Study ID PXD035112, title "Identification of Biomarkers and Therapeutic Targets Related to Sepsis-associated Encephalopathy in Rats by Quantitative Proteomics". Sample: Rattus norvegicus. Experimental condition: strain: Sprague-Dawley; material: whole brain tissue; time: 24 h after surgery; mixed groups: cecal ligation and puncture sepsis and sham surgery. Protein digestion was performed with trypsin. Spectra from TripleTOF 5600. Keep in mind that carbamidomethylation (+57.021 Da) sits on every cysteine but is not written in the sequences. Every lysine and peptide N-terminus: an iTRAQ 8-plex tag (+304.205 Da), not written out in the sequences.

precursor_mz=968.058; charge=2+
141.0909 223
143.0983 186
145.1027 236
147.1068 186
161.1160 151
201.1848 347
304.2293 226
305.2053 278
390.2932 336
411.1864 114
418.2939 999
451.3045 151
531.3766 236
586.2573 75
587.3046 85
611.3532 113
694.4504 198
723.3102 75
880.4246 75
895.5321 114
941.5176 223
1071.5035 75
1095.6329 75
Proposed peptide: IIYGGSVTGATCK 99%
Modified residues: only the fixed ones
Calculated monoisotopic mass: 1934.0757 Da
Share of listed intensity explained: 41%
Bond coverage: 7 of 12
Observed mass: 1934.101 Da
Fragment matches:
141.0909 223 unassigned
143.0983 186 unassigned
145.1027 236 unassigned
147.1068 186 unassigned
161.1160 151 unassigned
201.1848 347 unassigned
304.2293 226 unassigned
305.2053 278 unassigned
390.2932 336 unassigned
411.1864 114 unassigned
418.2939 999 b1
451.3045 151 unassigned
531.3766 236 b2
586.2573 75 unassigned
587.3046 85 unassigned
611.3532 113 y2
694.4504 198 b3
723.3102 75 unassigned
880.4246 75 unassigned
895.5321 114 b6
941.5176 223 y6
1071.5035 75 unassigned
1095.6329 75 b8